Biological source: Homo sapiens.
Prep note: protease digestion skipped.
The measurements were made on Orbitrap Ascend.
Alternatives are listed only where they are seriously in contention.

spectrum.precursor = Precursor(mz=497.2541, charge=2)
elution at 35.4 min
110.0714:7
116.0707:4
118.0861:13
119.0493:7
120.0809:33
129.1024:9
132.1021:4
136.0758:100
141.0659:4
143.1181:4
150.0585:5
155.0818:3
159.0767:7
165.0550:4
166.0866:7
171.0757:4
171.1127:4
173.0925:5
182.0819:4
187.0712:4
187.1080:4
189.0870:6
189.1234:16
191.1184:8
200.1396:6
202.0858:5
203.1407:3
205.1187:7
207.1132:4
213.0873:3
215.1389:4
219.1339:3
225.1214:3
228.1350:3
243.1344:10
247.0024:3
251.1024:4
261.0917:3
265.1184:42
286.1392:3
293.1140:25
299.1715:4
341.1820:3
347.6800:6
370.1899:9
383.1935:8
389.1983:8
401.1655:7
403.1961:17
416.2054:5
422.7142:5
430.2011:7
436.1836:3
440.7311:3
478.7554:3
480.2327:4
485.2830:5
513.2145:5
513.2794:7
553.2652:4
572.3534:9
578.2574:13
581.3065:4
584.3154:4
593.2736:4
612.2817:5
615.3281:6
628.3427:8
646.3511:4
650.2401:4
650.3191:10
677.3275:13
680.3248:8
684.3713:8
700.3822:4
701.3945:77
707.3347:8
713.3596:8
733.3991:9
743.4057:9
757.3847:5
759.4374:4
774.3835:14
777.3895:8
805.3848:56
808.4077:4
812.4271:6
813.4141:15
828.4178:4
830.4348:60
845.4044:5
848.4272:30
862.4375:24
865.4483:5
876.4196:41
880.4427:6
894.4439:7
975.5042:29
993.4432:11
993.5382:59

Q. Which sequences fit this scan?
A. YEERVQAV
Match confidence: 99%

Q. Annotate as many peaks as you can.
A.
- y1, 118.0861
- y2, 189.1234
- y5, 572.3534
- y6, 701.3945
- y7, 830.4348
- b2, 293.1140
- b4, 578.2574
- b5, 677.3275
- b6, 805.3848
- b6^2, 403.1961
- b7, 876.4196
- y2-18, 171.1127
- y3-18, 299.1715
- y6-17, 684.3713
- y7-18, 812.4271
- y7-17, 813.4141
- b7-17^2, 430.2011
- a2, 265.1184
- a6, 777.3895
- a7, 848.4272
- internal VQ-28, 200.1396
- internal VQ, 228.1350
- internal ERVQ, 513.2794
- immonium Y, 136.0758

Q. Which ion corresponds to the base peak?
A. Peak m/z 136.0758 -> immonium Y: the immonium ion of tyrosine.

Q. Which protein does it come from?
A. Spectrin beta chain, non-erythrocytic 1 (SPTBN1, Q01082), residues 474 to 481.

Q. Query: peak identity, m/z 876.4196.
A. Identity of m/z 876.4196: b7 - the first 7 residues (YEERVQA), charge 1+.

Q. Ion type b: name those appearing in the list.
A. b2, b4, b5, b6 and b7.